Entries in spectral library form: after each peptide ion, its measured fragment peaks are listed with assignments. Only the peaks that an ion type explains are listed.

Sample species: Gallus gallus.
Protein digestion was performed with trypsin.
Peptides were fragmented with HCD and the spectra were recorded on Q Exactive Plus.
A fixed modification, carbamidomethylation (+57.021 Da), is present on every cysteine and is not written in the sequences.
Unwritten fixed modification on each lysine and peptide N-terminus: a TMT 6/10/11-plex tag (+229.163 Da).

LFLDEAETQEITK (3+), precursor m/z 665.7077
1148.606  6 (b8+)
1130.591  6 (b8-H2O+)
1047.553  35 (b7+)
1019.558  7 (a7+)
918.511  46 (b6+)
890.516  6 (a6+)
847.475  68 (b5+)
830.481  7 (y5-NH3+)
819.480  8 (a5+)
719.445  40 (y4+)
718.432  51 (b4+)
701.437  6 (y4-H2O+)
603.405  18 (b3+)
590.406  48 (y3+)
490.321  21 (b2+)
477.322  100 (y2+)
415.249  5 (y5-H2O++)
376.275  45 (y1+)
359.156  9 (ETQ internal)
343.253  14 (b1+)
258.108  9 (QE internal)
245.076  8 (DE internal)
240.097  5 (QE-H2O internal)
230.170  25 (cleaved tag)
230.113  21 (TQ internal)
215.139  5 (IT internal)
212.102  8 (TQ-H2O internal)
201.087  8 (EA internal)
102.055  21 (imm(E))
101.071  8 (imm(Q))
How sure: 99%